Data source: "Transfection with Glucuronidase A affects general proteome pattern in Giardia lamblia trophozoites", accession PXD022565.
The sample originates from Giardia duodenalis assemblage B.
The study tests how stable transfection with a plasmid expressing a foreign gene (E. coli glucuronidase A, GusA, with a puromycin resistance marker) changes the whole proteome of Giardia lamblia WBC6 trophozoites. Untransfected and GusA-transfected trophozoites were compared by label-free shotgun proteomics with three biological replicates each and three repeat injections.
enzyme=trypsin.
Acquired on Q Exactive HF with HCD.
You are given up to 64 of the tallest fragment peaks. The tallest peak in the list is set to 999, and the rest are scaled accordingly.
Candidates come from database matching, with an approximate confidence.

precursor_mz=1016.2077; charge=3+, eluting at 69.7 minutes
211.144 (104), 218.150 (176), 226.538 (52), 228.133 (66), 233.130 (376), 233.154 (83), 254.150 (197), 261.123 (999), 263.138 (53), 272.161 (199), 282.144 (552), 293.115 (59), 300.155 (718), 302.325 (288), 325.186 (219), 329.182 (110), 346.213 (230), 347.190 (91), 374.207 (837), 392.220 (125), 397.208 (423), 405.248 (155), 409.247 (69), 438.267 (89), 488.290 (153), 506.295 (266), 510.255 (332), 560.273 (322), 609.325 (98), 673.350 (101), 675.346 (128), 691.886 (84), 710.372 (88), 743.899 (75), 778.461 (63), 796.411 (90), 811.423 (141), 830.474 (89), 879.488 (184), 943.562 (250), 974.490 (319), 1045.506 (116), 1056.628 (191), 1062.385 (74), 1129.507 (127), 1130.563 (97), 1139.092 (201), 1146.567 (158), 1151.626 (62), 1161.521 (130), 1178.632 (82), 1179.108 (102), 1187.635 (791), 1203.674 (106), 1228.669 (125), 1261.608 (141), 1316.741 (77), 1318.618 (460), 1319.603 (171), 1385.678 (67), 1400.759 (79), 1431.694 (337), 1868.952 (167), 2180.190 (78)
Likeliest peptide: (+42.01)-ASVPYLPPPLTPLNIIGDTAYTTVYEAK
Confidence: almost certain, 99%
Other candidates: n/a
Mods: acetylation on the N-terminus
Elemental formula: C143H220N30O43
Precursor error: +2.0 ppm
Explained intensity: 73%
Backbone bonds with an ion: 19 of 27
Order taken from the database: A1-V3, P9-T11, P12-I15, A27-K28
Fragment assignments:
ion	m/z
internal PY	261.123
internal PYL	374.207
y22^2	1187.635
b3	300.155
b3-H2O	282.144
y12	1318.618
b4	397.208
internal PY-CO	233.130
y13	1431.694
y4	510.255
b5	560.273
y8	974.490
internal PPPLT	506.295
internal PLN	325.186
y21^2	1139.092
a3	272.161
y2	218.150
y17	1868.952
y10	1146.567
internal LPPP	405.248
y7	811.423
y11	1261.608
y9	1045.506
y3-H2O	329.182
internal LP	211.144
y22-NH3^2	1179.108
b6	673.350
y5	609.325
y3	347.190
y6	710.372
b11	1178.632
y20	2180.190
internal PPLT	409.247
internal LN	228.133
internal YE	293.115
internal VY	263.138